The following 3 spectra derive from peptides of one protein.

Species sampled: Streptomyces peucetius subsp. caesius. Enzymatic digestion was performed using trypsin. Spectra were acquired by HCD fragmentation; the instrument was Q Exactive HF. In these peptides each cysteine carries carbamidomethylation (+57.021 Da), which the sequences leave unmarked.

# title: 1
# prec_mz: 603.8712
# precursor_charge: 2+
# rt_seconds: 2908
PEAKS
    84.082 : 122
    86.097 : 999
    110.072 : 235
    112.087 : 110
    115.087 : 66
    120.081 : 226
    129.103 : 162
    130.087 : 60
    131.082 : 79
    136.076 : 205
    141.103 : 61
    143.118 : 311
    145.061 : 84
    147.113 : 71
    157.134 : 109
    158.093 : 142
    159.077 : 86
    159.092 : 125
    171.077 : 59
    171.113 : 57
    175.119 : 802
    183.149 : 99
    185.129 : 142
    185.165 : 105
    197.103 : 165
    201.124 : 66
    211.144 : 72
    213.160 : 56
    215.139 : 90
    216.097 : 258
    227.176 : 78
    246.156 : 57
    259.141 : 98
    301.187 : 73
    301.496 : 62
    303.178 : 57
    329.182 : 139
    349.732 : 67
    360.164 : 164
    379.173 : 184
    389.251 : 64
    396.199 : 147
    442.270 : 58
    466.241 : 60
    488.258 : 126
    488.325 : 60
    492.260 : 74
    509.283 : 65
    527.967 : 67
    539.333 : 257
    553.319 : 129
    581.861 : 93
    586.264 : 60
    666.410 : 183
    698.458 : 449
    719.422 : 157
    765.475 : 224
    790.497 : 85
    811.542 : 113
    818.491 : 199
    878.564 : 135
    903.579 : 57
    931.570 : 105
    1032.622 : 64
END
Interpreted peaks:
86.097,imm(L/I)
110.072,imm(H)
112.087,imm(R-NH3)
145.061,b2
158.093,y1-NH3
175.119,y1
216.097,b3
246.156,y2
301.187,a4
303.178,y3
329.182,b4
442.270,b5
553.319,y5
666.410,y6
765.475,y7
878.564,y8
1032.622,b11
Candidate: SGALLVLHLGAR
Assignment confidence: 99%

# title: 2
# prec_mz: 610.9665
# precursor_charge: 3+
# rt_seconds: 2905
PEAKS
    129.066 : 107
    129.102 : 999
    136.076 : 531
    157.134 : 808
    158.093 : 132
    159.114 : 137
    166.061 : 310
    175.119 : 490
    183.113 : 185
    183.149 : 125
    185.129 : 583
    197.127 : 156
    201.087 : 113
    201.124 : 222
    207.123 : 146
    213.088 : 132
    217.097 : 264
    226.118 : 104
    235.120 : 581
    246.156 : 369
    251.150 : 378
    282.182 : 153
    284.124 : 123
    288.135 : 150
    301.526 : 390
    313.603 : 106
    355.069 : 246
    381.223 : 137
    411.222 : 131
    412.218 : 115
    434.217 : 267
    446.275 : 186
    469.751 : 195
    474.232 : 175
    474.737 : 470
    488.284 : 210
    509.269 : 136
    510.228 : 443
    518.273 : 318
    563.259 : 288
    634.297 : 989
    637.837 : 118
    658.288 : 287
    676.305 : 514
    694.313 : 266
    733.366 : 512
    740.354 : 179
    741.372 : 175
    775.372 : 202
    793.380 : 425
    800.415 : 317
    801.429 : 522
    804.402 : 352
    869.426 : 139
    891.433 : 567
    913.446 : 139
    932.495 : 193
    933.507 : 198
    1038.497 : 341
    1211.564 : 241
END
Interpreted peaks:
158.093,y1-NH3
175.119,y1
251.150,b2
434.217,y3
510.228,b5
563.259,y4
634.297,y5
676.305,b7-H2O
694.313,b7
733.366,y6
775.372,b8-H2O
793.380,b8
804.402,y7
891.433,y8
1038.497,y9
Candidate: LHSGDPSVFSAVAEQMR
Assignment confidence: 99%

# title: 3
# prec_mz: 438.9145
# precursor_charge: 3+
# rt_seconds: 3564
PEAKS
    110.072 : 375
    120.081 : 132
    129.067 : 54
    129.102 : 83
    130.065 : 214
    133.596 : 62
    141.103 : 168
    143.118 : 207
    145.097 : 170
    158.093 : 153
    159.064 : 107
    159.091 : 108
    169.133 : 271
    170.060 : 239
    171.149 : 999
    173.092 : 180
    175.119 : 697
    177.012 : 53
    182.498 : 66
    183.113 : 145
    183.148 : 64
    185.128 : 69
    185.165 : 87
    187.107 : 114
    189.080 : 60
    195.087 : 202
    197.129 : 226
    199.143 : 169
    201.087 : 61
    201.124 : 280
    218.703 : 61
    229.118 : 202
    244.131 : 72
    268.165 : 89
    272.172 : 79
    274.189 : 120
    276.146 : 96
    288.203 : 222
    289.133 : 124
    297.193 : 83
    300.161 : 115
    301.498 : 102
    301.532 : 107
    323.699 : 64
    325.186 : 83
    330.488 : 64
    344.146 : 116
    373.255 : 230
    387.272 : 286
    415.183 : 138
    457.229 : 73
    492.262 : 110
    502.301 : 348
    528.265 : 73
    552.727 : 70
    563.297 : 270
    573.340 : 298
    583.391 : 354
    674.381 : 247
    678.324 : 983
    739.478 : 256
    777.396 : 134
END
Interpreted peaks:
158.093,y1-NH3
175.119,y1
201.124,a2
229.118,b2
274.189,y2
344.146,int(DLD)
373.255,y3
415.183,int(DLDA)
457.229,b4
502.301,y4
528.265,b5
573.340,y5
674.381,y6
Candidate: LDLDAITAEVVR
Assignment confidence: 99%

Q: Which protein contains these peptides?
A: Precorrin-4 C(11)-methyltransferase (cobM, A0ABY6I4G3).

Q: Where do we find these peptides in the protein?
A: LDLDAITAEVVR (57-68), LHSGDPSVFSAVAEQMR (79-95), SGALLVLHLGAR (157-168).

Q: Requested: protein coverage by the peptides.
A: The peptides include 41 of the 250 residues of the protein (16%).